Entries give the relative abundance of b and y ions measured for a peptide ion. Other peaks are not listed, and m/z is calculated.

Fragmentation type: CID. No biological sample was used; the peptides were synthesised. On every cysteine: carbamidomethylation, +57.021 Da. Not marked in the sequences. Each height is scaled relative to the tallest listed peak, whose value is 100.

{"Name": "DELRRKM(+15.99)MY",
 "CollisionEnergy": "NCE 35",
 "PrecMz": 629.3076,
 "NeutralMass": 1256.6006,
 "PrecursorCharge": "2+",
 "mz": [182.081,245.077,313.122,358.161,399.733,450.731,460.157,473.250,507.273,514.262,538.771,571.794,588.252,670.363,744.353,798.458],
 "I": [1,1,1,1,4,1,1,2,94,3,12,100,11,3,2,1],
 "assignment": ["y1","b2","y2","b3","b6++","y6++","y3","b7++","y7++","b4","b8++","y8++","y4","b5","y5","b6"]}

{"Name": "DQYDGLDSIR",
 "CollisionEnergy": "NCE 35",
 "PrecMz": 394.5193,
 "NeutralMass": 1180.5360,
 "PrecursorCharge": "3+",
 "mz": [175.119,188.121,244.093,245.635,288.203,302.177,330.687,375.235,388.201,407.156,469.733,490.262,522.183,533.762,579.205,603.346,660.367,692.289,807.316,894.348],
 "I": [18,2,16,10,5,4,3,9,37,2,17,53,4,3,100,1,1,10,1,1],
 "assignment": ["y1","y3++","b2","y4++","y2","y5++","y6++","y3","y7++","b3","y8++","y4","b4","y9++","b5","y5","y6","b6","b7","b8"]}

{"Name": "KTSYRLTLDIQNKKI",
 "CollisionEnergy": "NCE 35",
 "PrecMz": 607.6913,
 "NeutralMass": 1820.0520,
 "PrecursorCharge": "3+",
 "mz": [230.150,260.197,317.182,318.677,372.242,375.219,388.292,429.756,480.245,482.285,486.298,502.335,539.798,593.364,596.340,630.393,636.346,660.370,671.414,717.391,743.477,749.430,752.946,781.438,796.462,846.986,850.478,858.504,963.562,971.588,1072.636,1078.589,1185.720,1191.673,1319.732,1433.775],
 "I": [2,12,1,1,13,12,5,2,2,4,10,4,16,6,17,4,1,6,3,11,12,1,3,27,36,100,1,3,2,7,1,6,1,3,1,1],
 "assignment": ["b2","y2","b3","b5++","y6++","b6++","y3","y7++","b4","b8++","y8++","y4","b9++","y10++","b10++","y5","b5","b11++","y11++","b12++","y6","b6","y12++","b13++","y13++","y14++","b7","y7","b8","y8","y9","b9","y10","b10","b11","b12"]}

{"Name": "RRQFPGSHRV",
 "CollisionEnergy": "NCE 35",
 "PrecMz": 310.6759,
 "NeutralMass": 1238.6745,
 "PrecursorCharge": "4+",
 "mz": [118.086,157.108,166.764,196.784,206.127,229.135,248.142,267.145,274.187,277.152,278.154,294.672,309.831,313.210,322.839,326.680,343.198,371.709,374.872,400.214,411.246,415.225,464.243,498.278,555.300,588.336,652.353],
 "I": [1,8,3,6,27,8,4,14,25,10,3,100,1,1,2,13,1,65,29,1,23,5,1,5,4,1,1],
 "assignment": ["y1","b2++","y4+++","b4+++","y3++","b5+++","b6+++","y7+++","y2","b7+++","y5++","b4++","y8+++","b2","b8+++","y6++","b5++","b6++","b9+++","y7++","y3","b7++","y8++","y4","y5","b4","y6"]}

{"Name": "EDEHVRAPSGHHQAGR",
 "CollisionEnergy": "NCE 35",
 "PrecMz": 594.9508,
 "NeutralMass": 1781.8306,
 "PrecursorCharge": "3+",
 "mz": [175.119,232.140,245.077,256.093,284.651,303.178,353.181,383.678,419.196,425.207,431.236,467.723,473.734,509.252,511.178,511.239,539.749,568.295,587.303,608.279,610.247,636.837,676.808,705.354,705.367,740.837,762.375,766.348,769.888,776.356,804.867,827.401,837.385,849.407,934.438,946.460,1017.497,1021.470,1078.491,1215.550],
 "I": [4,2,1,1,41,20,10,4,3,3,59,4,20,24,12,12,5,100,61,18,11,60,28,46,46,14,9,4,11,5,4,2,9,8,1,5,2,1,9,14],
 "assignment": ["y1","y2","b2","b4++","y5++","y3","y6++","b6++","b7++","y8++","y4","b8++","y9++","y10++","b4","b9++","b10++","y5","y11++","b11++","b5","y12++","b12++","y6","y13++","b13++","y7","b6","y14++","b14++","b15++","y15++","b7","y8","b8","y9","y10","b9","b10","b11"]}

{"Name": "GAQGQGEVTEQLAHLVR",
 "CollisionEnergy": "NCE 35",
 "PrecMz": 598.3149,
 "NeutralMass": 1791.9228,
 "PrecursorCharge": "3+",
 "mz": [175.119,194.139,257.124,274.187,298.187,314.146,354.729,387.271,418.759,442.204,499.226,524.330,595.367,628.269,647.859,676.370,703.837,708.452,727.337,740.399,760.379,809.913,828.385,832.939,836.510,868.458,957.427,965.553,1066.600,1085.486,1165.669,1198.570,1269.607,1294.711,1351.733],
 "I": [1,1,15,2,3,12,7,2,2,14,2,7,1,1,12,100,2,2,2,41,10,1,2,49,2,1,1,1,1,1,1,1,1,1,1],
 "assignment": ["y1","y3++","b3","y2","y5++","b4","y6++","y3","y7++","b5","b6","y4","y5","b7","y11++","y12++","b14++","y6","b8","y13++","b15++","b16++","b9","y15++","y7","y16++","b10","y8","y9","b11","y10","b12","b13","y11","y12"]}

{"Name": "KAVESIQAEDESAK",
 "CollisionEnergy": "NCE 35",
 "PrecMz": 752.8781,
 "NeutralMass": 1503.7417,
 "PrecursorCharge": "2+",
 "mz": [218.150,299.208,305.182,375.169,378.716,414.235,428.250,434.225,439.199,478.756,515.282,536.269,539.257,549.251,600.791,628.366,644.307,653.312,678.294,688.831,749.331,756.425,827.462,877.390,956.505,990.474,1071.532,1077.506,1200.574,1206.548,1287.606,1305.617,1358.643,1376.654],
 "I": [1,10,19,1,1,1,13,49,3,1,9,2,4,39,6,35,3,5,27,1,1,5,12,61,22,46,54,100,20,69,10,39,27,43],
 "assignment": ["y2","b3","y3","y7++","b7++","b8++","b4","y4","y8++","b9++","b5","b10++","y10++","y5","b11++","b6","b12++","y12++","y6","y13++","y7","b7","b8","y8","b9","y9","b10","y10","b11","y11","b12","y12","b13","y13"]}

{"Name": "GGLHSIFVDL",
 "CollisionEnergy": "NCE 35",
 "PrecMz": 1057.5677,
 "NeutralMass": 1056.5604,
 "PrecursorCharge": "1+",
 "mz": [346.197,365.193,452.225,493.266,565.309,606.350,693.382,712.378,811.446,830.441,926.473,943.525,1000.546],
 "I": [1,5,8,1,22,1,1,40,100,10,77,2,1],
 "assignment": ["y3","b4","b5","y4","b6","y5","y6","b7","b8","y7","b9","y8","y9"]}

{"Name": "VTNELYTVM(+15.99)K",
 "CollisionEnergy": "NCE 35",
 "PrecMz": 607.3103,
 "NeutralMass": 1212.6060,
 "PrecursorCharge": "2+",
 "mz": [201.123,294.148,315.166,329.167,385.709,393.217,444.209,450.231,494.264,507.252,557.293,557.776,657.328,720.356,770.412,821.404,899.454,920.472,1013.497,1067.508,1114.545],
 "I": [9,9,3,3,1,13,22,1,67,25,51,51,100,28,53,4,19,4,55,11,5],
 "assignment": ["b2","y2","b3","y5++","y6++","y3","b4","y7++","y4","y8++","b5","y9++","y5","b6","y6","b7","y7","b8","y8","b9","y9"]}

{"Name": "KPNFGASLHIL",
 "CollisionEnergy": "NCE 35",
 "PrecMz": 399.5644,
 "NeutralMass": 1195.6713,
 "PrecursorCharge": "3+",
 "mz": [132.102,226.155,244.137,245.186,248.168,272.648,291.684,308.166,327.203,340.198,351.682,355.713,382.245,408.224,429.248,476.754,486.269,487.266,495.329,533.296,534.795,544.288,582.361,615.325,653.398,702.357,710.420,857.488],
 "I": [16,22,5,12,5,39,100,55,24,19,41,26,72,3,4,17,10,41,46,51,9,35,86,46,22,4,3,1],
 "assignment": ["y1","b2","b4++","y2","y4++","b5++","y5++","b6++","y6++","b3","b7++","y7++","y3","b8++","y8++","b9++","y9++","b4","y4","b10++","y10++","b5","y5","b6","y6","b7","y7","y8"]}

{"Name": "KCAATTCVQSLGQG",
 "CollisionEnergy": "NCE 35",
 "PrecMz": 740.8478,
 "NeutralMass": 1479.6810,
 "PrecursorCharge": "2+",
 "mz": [261.119,289.133,360.170,374.203,397.170,431.207,446.704,461.235,532.255,554.250,589.294,610.792,633.302,639.302,688.362,703.332,793.333,848.393,892.402,949.441,1020.460,1050.488,1107.492,1121.526,1192.563,1220.576,1277.598,1352.593],
 "I": [10,3,9,5,4,9,3,11,13,9,12,13,20,18,10,100,10,10,24,9,25,10,14,8,3,40,14,4],
 "assignment": ["y3","b2","b3","y4","b7++","b4","b8++","y5","b5","b10++","y6","b11++","b6","b12++","y7","b13++","b7","y8","b8","y9","b9","y10","b10","y11","y12","b11","b12","y13"]}

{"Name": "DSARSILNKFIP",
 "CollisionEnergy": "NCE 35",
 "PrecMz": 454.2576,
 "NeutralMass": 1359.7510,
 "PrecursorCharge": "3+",
 "mz": [203.066,215.606,229.155,259.122,274.103,309.684,315.664,372.206,376.223,422.768,429.227,430.204,466.284,493.275,504.318,517.237,544.335,579.853,618.361,630.321,731.445,743.405,844.529,857.448,931.561,985.543],
 "I": [14,1,10,1,1,4,66,100,7,4,6,16,1,9,23,12,15,64,79,72,64,53,1,72,1,2],
 "assignment": ["b2","b4++","y2","b5++","b3","y5++","b6++","b7++","y3","y7++","b8++","b4","y8++","b9++","y4","b5","y9++","y10++","y5","b6","y6","b7","y7","b8","y8","b9"]}